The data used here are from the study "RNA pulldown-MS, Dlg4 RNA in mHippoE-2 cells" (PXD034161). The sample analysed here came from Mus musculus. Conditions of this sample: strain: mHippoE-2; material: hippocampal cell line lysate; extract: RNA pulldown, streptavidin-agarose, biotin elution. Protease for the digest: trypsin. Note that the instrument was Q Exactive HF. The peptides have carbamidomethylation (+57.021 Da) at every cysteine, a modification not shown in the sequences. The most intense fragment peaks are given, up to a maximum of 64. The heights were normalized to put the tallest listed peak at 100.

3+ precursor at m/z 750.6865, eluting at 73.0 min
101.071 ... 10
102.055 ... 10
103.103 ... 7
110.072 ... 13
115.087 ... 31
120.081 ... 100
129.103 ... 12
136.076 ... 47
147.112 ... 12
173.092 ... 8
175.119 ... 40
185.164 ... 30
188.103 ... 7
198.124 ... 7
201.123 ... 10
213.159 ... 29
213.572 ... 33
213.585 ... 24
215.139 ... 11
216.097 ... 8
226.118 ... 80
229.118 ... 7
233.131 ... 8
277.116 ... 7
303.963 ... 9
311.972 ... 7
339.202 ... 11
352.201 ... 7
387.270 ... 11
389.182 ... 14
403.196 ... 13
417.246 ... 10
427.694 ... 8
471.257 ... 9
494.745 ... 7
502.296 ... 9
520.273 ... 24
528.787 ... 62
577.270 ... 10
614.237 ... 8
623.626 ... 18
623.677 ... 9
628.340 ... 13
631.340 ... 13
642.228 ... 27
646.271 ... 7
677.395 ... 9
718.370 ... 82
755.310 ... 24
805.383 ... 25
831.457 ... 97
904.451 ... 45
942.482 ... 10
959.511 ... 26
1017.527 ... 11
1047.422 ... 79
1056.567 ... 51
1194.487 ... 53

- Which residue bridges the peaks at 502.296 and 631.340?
  The residue mass of glutamate (E) is 129.043, which matches the gap of 129.044.

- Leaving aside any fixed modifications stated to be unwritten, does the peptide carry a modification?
  No, nothing to report.

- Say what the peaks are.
  F immonium	120.081
y7	831.457
y6	718.370
int. PQ	226.118
b8	1047.422
y9++	528.787
b9	1194.487
y9	1056.567
Y immonium	136.076
y1	175.119
int. VI-CO	185.164
int. VI	213.159
b5	642.228
y8	959.511
y9-NH3++	520.273
b6	755.310
y5	631.340
H immonium	110.072
y3	387.270
int. PQL	339.202
Q immonium	101.071
int. LS	201.123
y8-NH3	942.482
E immonium	102.055
y8-H2O++	471.257
y4	502.296
b2	216.097
a5	614.237
int. PQ-CO	198.124
b10++	646.271
a2	188.103
int. EF	277.116

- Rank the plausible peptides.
  1. NTCEHIYEFPQLSEDVIR: 0.99

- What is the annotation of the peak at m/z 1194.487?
  m/z 1194.487: b9, the first 9 residues (NTCEHIYEF), charge 1+.